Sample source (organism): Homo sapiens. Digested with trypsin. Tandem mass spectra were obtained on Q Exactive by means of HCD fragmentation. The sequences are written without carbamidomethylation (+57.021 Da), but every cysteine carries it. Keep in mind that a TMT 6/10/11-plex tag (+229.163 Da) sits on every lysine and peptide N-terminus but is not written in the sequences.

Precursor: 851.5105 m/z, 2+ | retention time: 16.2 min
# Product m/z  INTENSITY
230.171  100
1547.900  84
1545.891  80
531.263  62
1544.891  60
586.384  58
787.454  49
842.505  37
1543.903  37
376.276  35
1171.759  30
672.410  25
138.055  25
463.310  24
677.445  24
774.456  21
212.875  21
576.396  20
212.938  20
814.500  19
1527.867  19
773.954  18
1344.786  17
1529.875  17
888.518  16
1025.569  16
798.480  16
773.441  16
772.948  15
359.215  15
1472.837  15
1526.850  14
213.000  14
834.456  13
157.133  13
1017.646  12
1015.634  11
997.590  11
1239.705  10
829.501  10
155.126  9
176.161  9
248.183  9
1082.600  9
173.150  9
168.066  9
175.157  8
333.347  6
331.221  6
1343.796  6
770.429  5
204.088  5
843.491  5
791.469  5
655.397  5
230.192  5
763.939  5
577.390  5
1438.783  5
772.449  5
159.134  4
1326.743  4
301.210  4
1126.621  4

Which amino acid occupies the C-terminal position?
Residue: lysine (K).

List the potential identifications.
EGDKHTLSK
Conf.: secure, 99%

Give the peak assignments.
230.171 → intact tag
331.221 → a1
359.215 → b1
376.276 → y1
463.310 → y2
531.263 → b3
576.396 → y3
586.384 → y6++
672.410 → y8++
677.445 → y4
814.500 → y5
842.505 → parent-H2O++
888.518 → b4
997.590 → a5
1025.569 → b5
1126.621 → b6
1171.759 → y6
1239.705 → b7
1326.743 → b8
1343.796 → y8